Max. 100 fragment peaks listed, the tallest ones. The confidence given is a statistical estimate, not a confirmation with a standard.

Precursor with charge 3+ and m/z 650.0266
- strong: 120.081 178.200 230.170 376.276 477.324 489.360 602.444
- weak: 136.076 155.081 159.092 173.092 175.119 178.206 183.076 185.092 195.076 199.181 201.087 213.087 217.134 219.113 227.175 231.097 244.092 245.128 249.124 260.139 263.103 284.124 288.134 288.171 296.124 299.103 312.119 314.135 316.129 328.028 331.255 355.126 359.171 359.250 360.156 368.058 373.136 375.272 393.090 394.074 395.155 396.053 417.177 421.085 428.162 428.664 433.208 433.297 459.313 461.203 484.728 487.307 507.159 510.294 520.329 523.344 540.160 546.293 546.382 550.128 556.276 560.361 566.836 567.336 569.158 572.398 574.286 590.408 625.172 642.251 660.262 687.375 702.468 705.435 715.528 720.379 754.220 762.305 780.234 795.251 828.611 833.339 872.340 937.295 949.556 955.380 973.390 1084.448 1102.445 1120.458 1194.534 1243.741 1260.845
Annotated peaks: 376.276 is y1+; 489.360 is y2+; 602.444 is y3+; 715.528 is y4+; 828.611 is y5+; 288.134 is b2+; 417.177 is b3+; 660.262 is b5+; 872.340 is b7+; 973.390 is b8+; 1120.458 is b9+; 359.250 is y1-NH3+; 642.251 is b5-H2O+; 955.380 is b8-H2O+; 1102.445 is b9-H2O+; 260.139 is a2+; 185.092 is int(DP-CO); 199.181 is int(LI-CO); 213.087 is int(DP); 227.175 is int(LI); 244.092 is int(QD); 249.124 is int(TF); 296.124 is int(PDT-H2O); 314.135 is int(PDT); 316.129 is int(WE); 355.126 is int(EQD-H2O); 373.136 is int(EQD); 461.203 is int(PDTF); 574.286 is int(PDTFL); 687.375 is int(PDTFLI); 120.081 is immonium F; 159.092 is immonium W; 230.170 is intact tag
Peptide: TWEQDPDTFLIIIK(tmt) [almost certain, 99%]
Theoretical neutral mass: 1947.0556 Da
Error: +1.2 ppm
Protein: 3-hydroxyisobutyryl-CoA hydrolase, mitochondrial (Hibch, Q8QZS1)
Location: 73-86
Organism: Mus musculus

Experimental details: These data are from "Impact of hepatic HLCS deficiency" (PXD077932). Sample origin: Mus musculus. Experimental condition: run type: fraction series; material: liver; genotype: Hlcs floxed; time: 24 h fasted; tmt mix: eGFP-injected control and iCre-injected Hlcs liver knockout; fraction: 3. Digestion protease: trypsin. Spectra were acquired by HCD fragmentation; the instrument was Orbitrap Fusion Lumos.